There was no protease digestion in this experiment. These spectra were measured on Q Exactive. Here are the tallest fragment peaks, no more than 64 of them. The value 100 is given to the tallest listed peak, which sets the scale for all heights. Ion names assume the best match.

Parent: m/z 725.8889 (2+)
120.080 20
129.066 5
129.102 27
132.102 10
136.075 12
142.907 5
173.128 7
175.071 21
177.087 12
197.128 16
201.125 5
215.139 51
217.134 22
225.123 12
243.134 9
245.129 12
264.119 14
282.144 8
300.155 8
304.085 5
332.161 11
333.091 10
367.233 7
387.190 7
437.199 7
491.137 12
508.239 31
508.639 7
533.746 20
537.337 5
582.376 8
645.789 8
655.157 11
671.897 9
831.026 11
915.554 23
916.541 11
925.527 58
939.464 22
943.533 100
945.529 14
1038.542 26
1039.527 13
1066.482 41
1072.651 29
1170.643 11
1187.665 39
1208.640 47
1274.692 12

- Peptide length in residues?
  13 residues long.

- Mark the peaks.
  120.080 -> Imm-F, 175.071 -> int(SS), 177.087 -> y2+, 215.139 -> a2+, 217.134 -> int(FP-CO), 225.123 -> b2-H2O+, 243.134 -> b2+, 245.129 -> int(FP), 264.119 -> y3+, 282.144 -> b3-H2O+, 300.155 -> b3+, 332.161 -> int(PFS), 508.239 -> y5+, 925.527 -> b8-H2O+, 939.464 -> y8+, 943.533 -> b8+, 1038.542 -> y9+, 1187.665 -> b10+, 1208.640 -> y11+, 1274.692 -> b11+

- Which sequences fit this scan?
  1. EIGIVRQFPFSSA, 99%

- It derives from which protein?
  Polyamine-transporting ATPase 13A3 (ATP13A3, Q9H7F0), residues 619 to 631.

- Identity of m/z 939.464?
  m/z 939.464, ion y8+, the last 8 residues (RQFPFSSA), charge 1+.